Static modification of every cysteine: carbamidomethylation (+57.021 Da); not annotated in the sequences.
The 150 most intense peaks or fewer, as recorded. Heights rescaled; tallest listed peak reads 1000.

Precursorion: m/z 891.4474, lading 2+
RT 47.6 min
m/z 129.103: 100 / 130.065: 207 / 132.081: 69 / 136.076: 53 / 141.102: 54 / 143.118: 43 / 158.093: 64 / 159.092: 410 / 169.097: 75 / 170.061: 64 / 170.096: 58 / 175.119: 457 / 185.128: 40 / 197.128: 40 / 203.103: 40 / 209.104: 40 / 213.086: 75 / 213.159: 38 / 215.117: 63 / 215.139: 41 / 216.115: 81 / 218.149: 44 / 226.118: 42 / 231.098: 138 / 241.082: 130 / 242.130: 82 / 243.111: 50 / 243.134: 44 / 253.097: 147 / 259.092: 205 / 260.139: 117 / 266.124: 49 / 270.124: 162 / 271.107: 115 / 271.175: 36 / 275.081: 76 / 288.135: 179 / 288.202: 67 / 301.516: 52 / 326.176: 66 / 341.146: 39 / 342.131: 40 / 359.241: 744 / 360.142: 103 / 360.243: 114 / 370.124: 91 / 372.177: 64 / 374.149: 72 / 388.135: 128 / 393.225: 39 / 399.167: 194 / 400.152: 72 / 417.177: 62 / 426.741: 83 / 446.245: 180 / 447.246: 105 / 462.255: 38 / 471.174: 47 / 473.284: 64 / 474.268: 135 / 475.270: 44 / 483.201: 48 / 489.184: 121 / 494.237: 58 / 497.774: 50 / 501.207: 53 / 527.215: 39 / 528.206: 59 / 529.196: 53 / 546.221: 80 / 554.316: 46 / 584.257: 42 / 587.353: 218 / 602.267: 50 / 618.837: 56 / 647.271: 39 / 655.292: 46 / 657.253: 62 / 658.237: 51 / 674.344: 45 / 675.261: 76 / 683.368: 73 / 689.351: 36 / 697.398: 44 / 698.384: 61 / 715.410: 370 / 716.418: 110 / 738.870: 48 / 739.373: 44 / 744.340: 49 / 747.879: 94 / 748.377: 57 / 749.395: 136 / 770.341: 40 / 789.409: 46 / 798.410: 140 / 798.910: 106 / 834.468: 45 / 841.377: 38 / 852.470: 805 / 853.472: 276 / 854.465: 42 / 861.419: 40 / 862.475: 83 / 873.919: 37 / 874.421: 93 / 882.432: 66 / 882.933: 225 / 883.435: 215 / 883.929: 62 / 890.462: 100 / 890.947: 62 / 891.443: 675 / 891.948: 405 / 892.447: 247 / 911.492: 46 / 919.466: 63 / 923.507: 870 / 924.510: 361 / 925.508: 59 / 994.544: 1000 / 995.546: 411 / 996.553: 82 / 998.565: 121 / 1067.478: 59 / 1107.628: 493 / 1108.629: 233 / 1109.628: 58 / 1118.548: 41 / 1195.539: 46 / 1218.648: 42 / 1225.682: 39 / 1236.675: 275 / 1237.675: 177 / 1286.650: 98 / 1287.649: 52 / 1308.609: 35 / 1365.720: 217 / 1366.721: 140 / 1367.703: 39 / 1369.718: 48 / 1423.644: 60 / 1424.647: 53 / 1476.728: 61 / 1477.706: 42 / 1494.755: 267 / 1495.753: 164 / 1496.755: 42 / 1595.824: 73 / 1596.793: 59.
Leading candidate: WTEEELAAHQLDALR (prob. 99%)
Mass error: +3.3 ppm; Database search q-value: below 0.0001
Interpreted peaks: 994.544 = y9 | 923.507 = y8 | 852.470 = y7 | 359.241 = y3 | 891.443 = parent^2 | 1107.628 = y10 | 175.119 = y1 | 995.546 = y9 iso1 | 159.092 = W immonium | 891.948 = parent^2 iso1 | 715.410 = y6 | 924.510 = y8 iso1 | 853.472 = y7 iso1 | 1236.675 = y11 | 1494.755 = y13 | 892.447 = parent^2 iso2 | 1108.629 = y10 iso1 | 882.933 = parent-NH3^2 | 587.353 = y5 | 1365.720 = y12 | 883.435 = parent-NH3^2 iso1 | 259.092 = int(EE) | 399.167 = b3-H2O | 288.135 = b2 | 1237.675 = y11 iso1 | 1495.753 = y13 iso1 | 270.124 = b2-H2O | 1366.721 = y12 iso1 | 798.410 = y14^2 | 231.098 = int(TE) | 474.268 = y4 | 241.082 = int(EE-H2O) | 388.135 = int(EEE) | 489.184 = int(TEEE) | 260.139 = a2 | 360.243 = y3 iso1 | 716.418 = y6 iso1 | 798.910 = y14^2 iso1 | 360.142 = int(TEE) | 747.879 = y13^2 | 370.124 = int(EEE-H2O) | 426.741 = y7^2 | 996.553 = y9 iso2 | 546.221 = b4 | 675.261 = b5 | 213.086 = int(TE-H2O) | 1595.824 = y14 | 683.368 = y12^2 | 288.202 = y2 | 882.432 = parent-H2O^2 | 372.177 = int(EEL) | 158.093 = y1-NH3 | 883.929 = parent-NH3^2 iso2 | 417.177 = b3 | 657.253 = b5-H2O | 1476.728 = y13-H2O | 698.384 = y6-NH3 | 1423.644 = b12 | 925.508 = y8 iso2 | 1067.478 = b9 | 528.206 = b4-H2O | 494.237 = int(HQLD) | 1109.628 = y10 iso2 | 748.377 = y13^2 iso1 | 618.837 = y11^2 | 1424.647 = b12 iso1 | 497.774 = y9^2 | 266.124 = int(HQ) | 738.870 = y13-H2O^2 | 554.316 = y10^2 | 789.409 = y14-H2O^2 | 1195.539 = b10 | 834.468 = y7-H2O | 475.270 = y4 iso1 | 697.398 = y6-H2O | 739.373 = y13-H2O^2 iso1 | 243.134 = int(EL) | 1218.648 = y11-H2O | 1496.755 = y13 iso2 | 215.139 = int(EL-CO) | 203.103 = int(TE-CO) | 185.128 = int(LA) | 770.341 = b6-H2O | 342.131 = int(TEE-H2O) | 209.104 = int(AH) | 393.225 = int(LAAH) | 647.271 = a5 | 841.377 = b7-H2O | 462.255 = y8^2 | 271.175 = y2-NH3 | 1308.609 = b11

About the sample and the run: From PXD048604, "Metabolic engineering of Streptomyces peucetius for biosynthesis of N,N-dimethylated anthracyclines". The specimen is from Streptomyces peucetius subsp. caesius. Digestion: trypsin. For these measurements the instrument was Q Exactive HF and fragmentation was done by HCD.